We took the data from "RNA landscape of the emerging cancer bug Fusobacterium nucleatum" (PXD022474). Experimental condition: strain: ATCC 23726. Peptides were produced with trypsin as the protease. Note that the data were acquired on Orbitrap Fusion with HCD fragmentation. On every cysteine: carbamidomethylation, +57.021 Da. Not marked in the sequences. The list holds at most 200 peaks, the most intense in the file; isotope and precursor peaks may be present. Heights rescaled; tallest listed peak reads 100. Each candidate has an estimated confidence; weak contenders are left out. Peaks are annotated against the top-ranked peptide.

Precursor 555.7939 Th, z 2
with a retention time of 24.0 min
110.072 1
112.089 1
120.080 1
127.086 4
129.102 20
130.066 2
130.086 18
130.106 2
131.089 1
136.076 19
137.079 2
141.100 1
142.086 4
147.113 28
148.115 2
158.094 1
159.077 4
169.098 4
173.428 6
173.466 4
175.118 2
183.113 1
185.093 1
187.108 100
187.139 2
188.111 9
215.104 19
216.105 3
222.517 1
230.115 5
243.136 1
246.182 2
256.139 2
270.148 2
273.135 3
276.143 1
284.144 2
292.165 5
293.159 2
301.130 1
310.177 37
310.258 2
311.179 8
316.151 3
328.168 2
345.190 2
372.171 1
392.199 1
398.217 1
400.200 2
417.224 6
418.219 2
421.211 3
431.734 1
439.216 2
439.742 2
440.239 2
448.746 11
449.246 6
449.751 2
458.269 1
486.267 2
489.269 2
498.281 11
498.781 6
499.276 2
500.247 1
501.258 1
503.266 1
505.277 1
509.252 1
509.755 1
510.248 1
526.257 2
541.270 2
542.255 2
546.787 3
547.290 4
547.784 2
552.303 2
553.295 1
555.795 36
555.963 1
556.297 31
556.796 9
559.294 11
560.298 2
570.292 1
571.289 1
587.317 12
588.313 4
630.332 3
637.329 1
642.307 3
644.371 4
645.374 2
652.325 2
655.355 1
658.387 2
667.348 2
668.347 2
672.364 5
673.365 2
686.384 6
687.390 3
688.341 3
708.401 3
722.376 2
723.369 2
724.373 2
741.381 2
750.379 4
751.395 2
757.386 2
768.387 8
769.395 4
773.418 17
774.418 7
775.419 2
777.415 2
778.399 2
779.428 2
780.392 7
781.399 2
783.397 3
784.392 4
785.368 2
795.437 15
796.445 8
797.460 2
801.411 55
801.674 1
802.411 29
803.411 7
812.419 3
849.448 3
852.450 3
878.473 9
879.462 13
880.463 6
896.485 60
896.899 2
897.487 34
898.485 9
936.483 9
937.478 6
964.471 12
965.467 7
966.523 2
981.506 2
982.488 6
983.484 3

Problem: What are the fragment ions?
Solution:
y1: 147.113
y2: 310.177
y3: 439.216
y4: 552.303
y5: 708.401
y6: 795.437
y6++: 398.217
y7: 896.485
y7++: 448.746
y8++: 498.281
b2: 215.104
b3: 316.151
b6: 672.364
b7: 801.411
b8: 964.471
y1-H2O: 129.102
y1-NH3: 130.086
y2-H2O: 292.165
y3-H2O: 421.211
y6-H2O: 777.415
y6-NH3: 778.399
y7-H2O: 878.473
y7-NH3: 879.462
y7-H2O++: 439.742
y8-H2O++: 489.269
b5-H2O: 541.270
b5-NH3: 542.255
b7-H2O: 783.397
b7-NH3: 784.392
b7-H2O++: 392.199
a2: 187.108
a6: 644.371
a7: 773.418
a8: 936.483
prec-H2O++: 546.787
prec++: 555.795
LE internal: 243.136
TSR internal: 345.190
SRLE internal: 486.267
Imm-Y: 136.076
y1-H2O 13C: 130.106
y1-NH3 13C: 131.089
Imm-Y 13C: 137.079
y1 13C: 148.115
a2 13C: 188.111
b2 13C: 216.105
y2 13C: 311.179
y7-H2O++ 13C: 440.239
y7++ 13C: 449.246
y7++ 13C2: 449.751
y8++ 13C: 498.781
prec-H2O++ 13C: 547.290
prec++ 13C: 556.297
prec++ 13C2: 556.796
a6 13C: 645.374
b6 13C: 673.365
a7 13C: 774.418
a7 13C2: 775.419
y6 13C: 796.445
b7 13C: 802.411
b7 13C2: 803.411
y7-NH3 13C: 880.463
y7 13C: 897.487
y7 13C2: 898.485
b8 13C: 965.467

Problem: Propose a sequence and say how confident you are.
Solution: DVTSRLEYK - 0.99

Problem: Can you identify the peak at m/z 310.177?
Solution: m/z 310.177 is labelled y2, which refers to the last 2 residues (YK), charge 1+.